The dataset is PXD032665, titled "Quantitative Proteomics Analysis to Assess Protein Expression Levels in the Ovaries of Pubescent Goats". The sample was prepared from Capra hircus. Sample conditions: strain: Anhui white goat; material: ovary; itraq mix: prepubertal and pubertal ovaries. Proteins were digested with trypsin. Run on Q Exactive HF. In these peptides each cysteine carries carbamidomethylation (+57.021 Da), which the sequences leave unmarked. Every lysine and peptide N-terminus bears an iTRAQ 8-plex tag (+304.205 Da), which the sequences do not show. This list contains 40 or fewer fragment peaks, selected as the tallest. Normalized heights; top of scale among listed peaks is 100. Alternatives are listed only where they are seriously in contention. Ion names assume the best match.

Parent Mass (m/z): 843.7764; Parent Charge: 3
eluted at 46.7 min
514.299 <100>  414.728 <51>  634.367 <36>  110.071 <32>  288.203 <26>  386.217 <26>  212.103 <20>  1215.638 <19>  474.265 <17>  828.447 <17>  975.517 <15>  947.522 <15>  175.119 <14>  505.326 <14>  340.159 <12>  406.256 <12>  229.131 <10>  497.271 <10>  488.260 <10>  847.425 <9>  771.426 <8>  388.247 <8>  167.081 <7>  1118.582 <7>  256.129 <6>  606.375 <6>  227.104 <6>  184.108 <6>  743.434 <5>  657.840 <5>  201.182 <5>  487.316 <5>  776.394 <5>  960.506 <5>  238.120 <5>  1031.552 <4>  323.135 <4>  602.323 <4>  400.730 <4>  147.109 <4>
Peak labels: immonium H 110.071; y1 175.119; internal PN-CO 184.108; internal PN 212.103; internal PE 227.104; internal PSA-H2O 238.120; internal PSA 256.129; y2 288.203; internal PNQ 340.159; b4²⁺ 386.217; b1 406.256; b5²⁺ 414.728; b2-H2O 487.316; b6²⁺ 488.260; y4-NH3 497.271; b2 505.326; y4 514.299; a3 606.375; b3 634.367; b9²⁺ 657.840; a4 743.434; b4 771.426; y6 776.394; b5 828.447; y7 847.425; a6 947.522; y8 960.506; b6 975.517; y9 1031.552; y10 1118.582; y11 1215.638
Matches:
1) TVEHGFPNQPSALAFDPELR, probability 90%
Formula: C107[13C]7H173N30[15N]O34
Share of listed intensity explained: 89%
Backbone bonds with an ion: 15 of 19
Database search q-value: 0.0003
Source protein: LLGL scribble cell polarity complex component 1 (LLGL1, A0A8C2RBL9)
Species: Capra hircus
Observed mass: 2528.307 Da
Residues the ladder does not order: P7-Q9, F15-D16, P17-E18